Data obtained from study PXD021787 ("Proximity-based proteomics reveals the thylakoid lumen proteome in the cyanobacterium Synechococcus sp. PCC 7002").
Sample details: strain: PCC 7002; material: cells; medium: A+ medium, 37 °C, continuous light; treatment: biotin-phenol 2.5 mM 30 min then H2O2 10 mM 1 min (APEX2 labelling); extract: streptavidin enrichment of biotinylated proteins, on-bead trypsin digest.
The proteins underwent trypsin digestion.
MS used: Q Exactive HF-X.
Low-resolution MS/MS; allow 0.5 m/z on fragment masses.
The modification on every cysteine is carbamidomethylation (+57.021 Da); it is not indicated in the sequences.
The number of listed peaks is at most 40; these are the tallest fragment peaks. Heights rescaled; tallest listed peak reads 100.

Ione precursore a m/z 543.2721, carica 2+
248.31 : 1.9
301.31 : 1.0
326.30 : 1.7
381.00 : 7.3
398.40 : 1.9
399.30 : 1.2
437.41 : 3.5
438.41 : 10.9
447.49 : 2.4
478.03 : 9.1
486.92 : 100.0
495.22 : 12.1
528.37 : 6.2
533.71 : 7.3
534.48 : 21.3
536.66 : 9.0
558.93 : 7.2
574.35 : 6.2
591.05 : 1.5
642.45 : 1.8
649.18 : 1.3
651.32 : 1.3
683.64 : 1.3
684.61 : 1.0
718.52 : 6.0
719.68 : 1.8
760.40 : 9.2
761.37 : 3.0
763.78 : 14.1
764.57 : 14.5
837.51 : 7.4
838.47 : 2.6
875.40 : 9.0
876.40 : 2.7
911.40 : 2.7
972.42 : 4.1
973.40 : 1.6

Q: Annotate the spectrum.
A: y8^2 at 486.92, prec-H2O^2 at 534.48, b5-NH3 at 495.22, y7^2 at 438.41, y6 at 760.40, y8-H2O^2 at 478.03, y7 at 875.40, y6^2 at 381.00, y4 at 574.35, y8 at 972.42, y3 at 437.41, y6 13C at 761.37, y7 13C at 876.40, b8 at 911.40, y8 13C at 973.40

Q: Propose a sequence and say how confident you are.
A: IPDGEHYVR
Estimated confidence: 99%
Not ruled out: none found